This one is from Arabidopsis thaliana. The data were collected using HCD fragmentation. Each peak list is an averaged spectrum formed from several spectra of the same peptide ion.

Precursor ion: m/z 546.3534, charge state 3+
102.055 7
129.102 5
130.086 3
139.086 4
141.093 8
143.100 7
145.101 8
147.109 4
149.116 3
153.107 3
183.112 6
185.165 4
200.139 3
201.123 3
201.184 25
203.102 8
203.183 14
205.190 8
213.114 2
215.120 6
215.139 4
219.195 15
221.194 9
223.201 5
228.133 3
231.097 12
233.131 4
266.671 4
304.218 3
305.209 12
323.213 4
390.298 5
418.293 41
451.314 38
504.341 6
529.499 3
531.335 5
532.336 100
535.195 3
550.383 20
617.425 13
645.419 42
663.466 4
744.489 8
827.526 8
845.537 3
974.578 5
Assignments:
mz,ion
451.314,y1
550.383,y2
663.466,y3
418.293,b1
532.336,b2
645.419,b3
744.489,b4
845.537,b5
974.578,b6
827.526,b5-H2O
390.298,a1
504.341,a2
617.425,a3
183.112,internal VT-H2O
200.139,internal NI-CO
201.123,internal VT
203.102,internal TE-CO
228.133,internal NI
231.097,internal TE
102.055,Imm-E
305.209,whole tag
Proposed sequence: [+304.2054]-INIVTEIVK[+304.2054] - 99%
Elemental formula: C61[13C]14H133N17[15N]2O20 | Explained intensity: 68% | Backbone bonds with an ion: 8 of 8 | Protein: ATP synthase subunit delta, chloroplastic (ATPD, Q9SSS9)